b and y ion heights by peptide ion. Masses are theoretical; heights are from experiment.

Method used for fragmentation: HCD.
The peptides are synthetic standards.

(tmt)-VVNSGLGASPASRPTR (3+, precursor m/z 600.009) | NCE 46
[175.12,51.0] "y1"
[265.16,2.0] "y4^2+"
[276.17,2.0] "y2"
[308.68,3.0] "y5^2+"
[329.24,71.0] "b1"
[344.20,2.0] "y6^2+"
[373.22,34.0] "y3"
[392.72,12.0] "y7^2+"
[428.31,47.0] "b2"
[436.24,5.0] "y8^2+"
[471.76,3.0] "y9^2+"
[500.27,5.0] "y10^2+"
[542.35,45.0] "b3"
[556.81,2.0] "y11^2+"
[616.35,3.0] "y5"
[628.84,5.0] "y13^2+"
[629.38,26.0] "b4"
[685.86,5.0] "y14^2+"
[686.40,100.0] "b5"
[713.40,1.0] "b13^2+"
[735.39,6.0] "y15^2+"
[784.44,8.0] "y7"
[799.49,11.0] "b6"
[856.51,26.0] "b7"
[871.47,3.0] "y8"
[927.55,5.0] "b8"
[942.51,1.0] "y9"
[999.53,7.0] "y10"
[1169.64,1.0] "y12"
[1256.67,1.0] "y13"
[1370.71,1.0] "y14"

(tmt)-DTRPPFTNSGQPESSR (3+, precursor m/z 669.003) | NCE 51
[175.12,98.0] "y1"
[262.15,21.6] "y2"
[301.68,5.9] "b3^2+"
[345.20,100.0] "b1"
[349.18,56.9] "y3"
[398.73,2.0] "b5^2+"
[446.24,41.2] "b2"
[472.26,5.9] "b6^2+"
[478.23,13.7] "y4"
[522.79,9.8] "b7^2+"
[575.28,52.9] "y5"
[579.81,19.6] "b8^2+"
[602.35,11.8] "b3"
[623.32,11.8] "b9^2+"
[651.84,11.8] "b10^2+"
[703.34,3.9] "y6"
[715.86,5.9] "b11^2+"
[760.36,13.7] "y7"
[847.39,13.7] "y8"
[961.43,11.8] "y9"
[1062.48,9.8] "y10"
[1209.55,5.9] "y11"
[1306.60,7.8] "y12"
[1403.66,5.9] "y13"

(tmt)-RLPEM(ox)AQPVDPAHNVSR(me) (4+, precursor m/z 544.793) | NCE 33
[189.13,23.0] "y1"
[276.17,3.0] "y2"
[313.67,50.0] "y5^2+"
[336.85,22.0] "y9^3+"
[349.19,7.0] "y6^2+"
[363.23,2.0] "b4^2+"
[375.24,7.0] "y3"
[397.72,100.0] "y7^2+"
[436.75,2.0] "b5^2+"
[455.23,4.0] "y8^2+"
[472.27,5.0] "b6^2+"
[489.28,29.0] "y4"
[536.29,63.0] "b7^2+"
[553.29,6.0] "y10^2+"
[563.30,3.0] "b13^3+"
[584.82,2.0] "b8^2+"
[601.31,2.0] "b14^3+"
[626.34,23.0] "y5"
[634.36,18.0] "b9^2+"
[691.87,79.0] "b10^2+"
[697.37,100.0] "y6"
[740.40,3.0] "b11^2+"
[775.91,10.0] "b12^2+"
[794.43,6.0] "y7"
[909.45,3.0] "y8"
[1071.58,2.0] "b7"

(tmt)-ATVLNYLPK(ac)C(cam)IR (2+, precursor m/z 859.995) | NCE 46
[175.12,45.0] "y1"
[288.20,10.0] "y2"
[301.21,68.0] "b1"
[402.26,100.0] "b2"
[448.23,8.0] "y3"
[501.32,61.0] "b3"
[614.41,49.0] "b4"
[618.34,6.0] "y4"
[715.39,26.0] "y5"
[716.40,5.0] "b10^2+"
[728.45,68.0] "b5"
[828.48,7.0] "y6"
[891.51,13.0] "b6"
[991.54,6.0] "y7"
[1105.58,6.0] "y8"

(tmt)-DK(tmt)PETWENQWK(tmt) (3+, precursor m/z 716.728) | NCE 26
[345.20,35.3] "b1"
[351.73,23.5] "b2^2+"
[376.28,52.9] "y1"
[464.78,41.2] "b4^2+"
[515.30,29.4] "b5^2+"
[562.36,64.7] "y2"
[608.34,35.3] "b6^2+"
[672.86,100.0] "b7^2+"
[690.41,23.5] "y3"
[723.86,5.9] "y9^2+"
[729.89,64.7] "b8^2+"
[793.91,82.4] "b9^2+"
[804.46,52.9] "y4"
[886.95,17.7] "b10^2+"
[902.49,52.9] "y10^2+"
[928.55,5.9] "b4"
[933.50,23.5] "y5"
[1119.58,5.9] "y6"
[1220.63,11.8] "y7"
[1344.72,5.9] "b7"
[1446.72,11.8] "y9"

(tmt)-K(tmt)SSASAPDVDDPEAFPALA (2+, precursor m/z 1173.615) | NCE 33
[203.14,7.0] "y2"
[274.18,2.0] "y3"
[371.23,29.0] "y4"
[518.30,9.0] "y5"
[587.43,6.0] "b1"
[651.38,8.0] "b9^2+"
[674.46,2.0] "b2"
[708.89,24.0] "b10^2+"
[761.49,2.0] "b3"
[766.40,100.0] "b11^2+"
[814.93,8.0] "b12^2+"
[815.43,5.0] "y8"
[832.53,4.0] "b4"
[879.45,43.0] "b13^2+"
[914.97,45.0] "b14^2+"
[919.56,8.0] "b5"
[988.50,14.0] "b15^2+"
[990.60,19.0] "b6"
[1072.55,3.0] "b17^2+"
[1202.68,8.0] "b8"
[1301.75,4.0] "b9"
[1416.77,6.0] "b10"
[1531.80,14.0] "b11"
[1828.93,1.0] "b14"
[1976.00,1.0] "b15"

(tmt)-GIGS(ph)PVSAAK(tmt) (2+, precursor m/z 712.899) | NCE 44
[287.19,100.0] "b1"
[376.28,65.0] "y1"
[400.28,42.0] "b2"
[447.31,38.0] "y2"
[457.30,41.0] "b3"
[518.35,20.0] "y3"
[605.38,38.0] "y4"
[704.45,6.0] "y5"
[801.50,25.0] "y6"